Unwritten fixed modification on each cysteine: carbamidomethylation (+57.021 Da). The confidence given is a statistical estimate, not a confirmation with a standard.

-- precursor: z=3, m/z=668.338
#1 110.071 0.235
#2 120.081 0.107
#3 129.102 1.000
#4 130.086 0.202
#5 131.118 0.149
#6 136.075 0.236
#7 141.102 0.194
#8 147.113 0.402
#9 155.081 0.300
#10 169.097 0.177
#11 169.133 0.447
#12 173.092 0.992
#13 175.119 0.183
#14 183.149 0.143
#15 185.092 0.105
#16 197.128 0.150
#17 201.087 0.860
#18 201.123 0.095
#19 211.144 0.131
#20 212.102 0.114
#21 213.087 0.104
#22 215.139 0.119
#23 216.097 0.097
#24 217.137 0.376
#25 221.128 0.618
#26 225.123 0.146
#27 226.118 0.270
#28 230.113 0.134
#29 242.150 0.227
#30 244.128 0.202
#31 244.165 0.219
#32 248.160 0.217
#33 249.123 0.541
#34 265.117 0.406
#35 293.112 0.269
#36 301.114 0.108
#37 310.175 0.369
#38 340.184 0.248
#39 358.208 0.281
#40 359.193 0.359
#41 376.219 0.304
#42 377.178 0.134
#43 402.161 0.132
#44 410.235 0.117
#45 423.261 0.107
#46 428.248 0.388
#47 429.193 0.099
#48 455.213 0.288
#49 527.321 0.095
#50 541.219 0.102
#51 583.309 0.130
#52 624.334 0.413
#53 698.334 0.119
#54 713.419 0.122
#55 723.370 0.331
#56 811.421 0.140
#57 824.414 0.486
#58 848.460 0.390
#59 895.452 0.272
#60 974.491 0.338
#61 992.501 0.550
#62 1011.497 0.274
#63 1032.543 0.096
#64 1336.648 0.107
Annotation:
| m/z | ion |
|---|---|
| 129.102 | y1-H2O |
| 173.092 | a2 |
| 201.087 | b2 |
| 992.501 | y9 |
| 824.414 | y7 |
| 147.113 | y1 |
| 310.175 | y2 |
| 974.491 | y9-H2O |
| 723.370 | y6 |
| 455.213 | int(PLED) |
| 1011.497 | b9 |
| 895.452 | y8 |
| 340.184 | int(PLE) |
| 136.075 | Y immonium |
| 130.086 | y1-NH3 |
| 230.113 | int(ATG) |
| 402.161 | int(TGNE) |
| 212.102 | int(ATG-H2O) |
| 301.114 | int(GNE) |
| 423.261 | y3 |
| 429.193 | b4 |
Sequences that fit:
#1 AELDKPLEDPATGNEIYK (confidence 0.99)
PTMs: none
Molecular formula: C88H139N21O32
Calculated mass: 2001.9895 Da
Intensity explained: 44%
Bond coverage: 9 of 17
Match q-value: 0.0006
Stretches of unproven order: A1-E2, L3-D4, K5-D9, G13-E15

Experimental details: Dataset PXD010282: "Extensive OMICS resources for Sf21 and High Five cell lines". Species listed for the study: Spodoptera frugiperda and Trichoplusia ni. Sample conditions: strain: Sf21; material: cells; extract: tryptic peptides, high pH reversed-phase prefractionated; method: MaxQuant Andromeda peak list, HCD FTMS. The protein sample was treated with trypsin for digestion. Where isotope peaks gave a fragment's charge, it was converted to its singly charged m/z.